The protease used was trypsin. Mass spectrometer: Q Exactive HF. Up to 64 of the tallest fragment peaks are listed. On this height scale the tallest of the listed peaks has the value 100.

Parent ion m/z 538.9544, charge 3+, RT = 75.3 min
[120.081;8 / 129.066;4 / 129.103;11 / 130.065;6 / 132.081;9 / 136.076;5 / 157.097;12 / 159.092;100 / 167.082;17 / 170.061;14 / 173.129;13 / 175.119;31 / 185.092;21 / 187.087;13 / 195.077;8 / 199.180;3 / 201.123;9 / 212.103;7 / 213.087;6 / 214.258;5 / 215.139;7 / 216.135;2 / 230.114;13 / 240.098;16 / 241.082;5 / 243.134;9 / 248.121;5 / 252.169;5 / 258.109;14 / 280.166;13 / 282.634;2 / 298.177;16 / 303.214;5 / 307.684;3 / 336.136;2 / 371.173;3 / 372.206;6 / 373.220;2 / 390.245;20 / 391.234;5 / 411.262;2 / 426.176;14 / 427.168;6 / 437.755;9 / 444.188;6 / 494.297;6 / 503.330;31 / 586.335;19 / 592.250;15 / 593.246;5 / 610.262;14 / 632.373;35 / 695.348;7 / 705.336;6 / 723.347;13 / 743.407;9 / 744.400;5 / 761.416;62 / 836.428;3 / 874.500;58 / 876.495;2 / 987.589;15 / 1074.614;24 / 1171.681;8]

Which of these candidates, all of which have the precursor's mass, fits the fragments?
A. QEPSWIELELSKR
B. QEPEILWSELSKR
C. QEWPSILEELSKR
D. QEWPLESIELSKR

C, that is, QEWPSILEELSKR. Matched b and y fragment ions: 11 for A, 7 for B, 16 for C and 11 for D.

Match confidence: very high, 99%
What each peak is:
internal PS-CO: 157.097
W immonium: 159.092
internal PS-H2O: 167.082
internal SI-CO: 173.129
y(1): 175.119
internal PS: 185.092
internal SI: 201.123
internal LE-CO: 215.139
internal SK: 216.135
a(2): 230.114
b(2)-H2O: 240.098
b(2)-NH3: 241.082
internal LE: 243.134
y(4)++: 252.169
b(2): 258.109
internal PSI-H2O: 280.166
internal PSI: 298.177
y(2): 303.214
y(5)-H2O++: 307.684
internal WPS: 371.173
y(6)-H2O++: 372.206
y(3)-NH3: 373.220
y(3): 390.245
internal PSIL: 411.262
b(3)-H2O: 426.176
y(7)++: 437.755
b(3): 444.188
y(8)++: 494.297
y(4): 503.330
y(10)++: 586.335
b(5)-H2O: 610.262
y(5): 632.373
b(6)-H2O: 723.347
y(6)-H2O: 743.407
y(6): 761.416
b(7)-H2O: 836.428
y(7): 874.500
y(8): 987.589
y(9): 1074.614
y(10): 1171.681